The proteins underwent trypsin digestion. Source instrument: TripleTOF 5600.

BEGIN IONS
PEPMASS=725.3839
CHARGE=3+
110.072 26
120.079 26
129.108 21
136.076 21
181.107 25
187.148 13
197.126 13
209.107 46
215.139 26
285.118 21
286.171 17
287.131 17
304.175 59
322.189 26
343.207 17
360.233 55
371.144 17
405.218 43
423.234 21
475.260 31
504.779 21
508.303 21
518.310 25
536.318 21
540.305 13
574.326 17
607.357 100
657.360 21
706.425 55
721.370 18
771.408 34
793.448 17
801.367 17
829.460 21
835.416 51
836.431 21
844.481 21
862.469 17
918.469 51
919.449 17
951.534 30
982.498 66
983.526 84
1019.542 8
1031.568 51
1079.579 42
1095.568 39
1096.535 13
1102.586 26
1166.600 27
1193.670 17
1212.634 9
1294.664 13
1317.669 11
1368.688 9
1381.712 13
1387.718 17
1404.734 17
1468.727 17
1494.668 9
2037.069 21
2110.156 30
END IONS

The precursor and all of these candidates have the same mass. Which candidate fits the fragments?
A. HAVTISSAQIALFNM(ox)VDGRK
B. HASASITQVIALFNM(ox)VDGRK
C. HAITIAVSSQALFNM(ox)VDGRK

The answer is HAITIAVSSQALFNM(ox)VDGRK, option C. Matches (b and y ions) = 13 for A, 13 for B and 22 for C.

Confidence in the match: 99%
Interpreted peaks: 110.07 (Imm-H); 120.08 (Imm-F); 181.11 (a2); 209.11 (b2); 215.14 (internal IT); 304.18 (b3-H2O); 322.19 (b3); 343.21 (y3-NH3); 360.23 (y3); 405.22 (b4-H2O); 423.23 (b4); 475.26 (y4); 504.78 (b10++); 518.31 (b5-H2O); 536.32 (b5); 540.31 (b11++); 574.33 (y5); 607.36 (b6); 706.43 (b7); 721.37 (y6); 771.41 (y7-CH4SO); 793.45 (b8); 835.42 (y7); 862.47 (b9-H2O); 918.47 (y17-NH3++); 951.53 (y18-CH4SO++); 983.53 (y18++); 1031.57 (y9-CH4SO); 1079.58 (b11); 1095.57 (y9); 1166.60 (y10); 1294.66 (y11); 1381.71 (y12); 1404.73 (y13-CH4SO); 1468.73 (y13); 2037.07 (y19)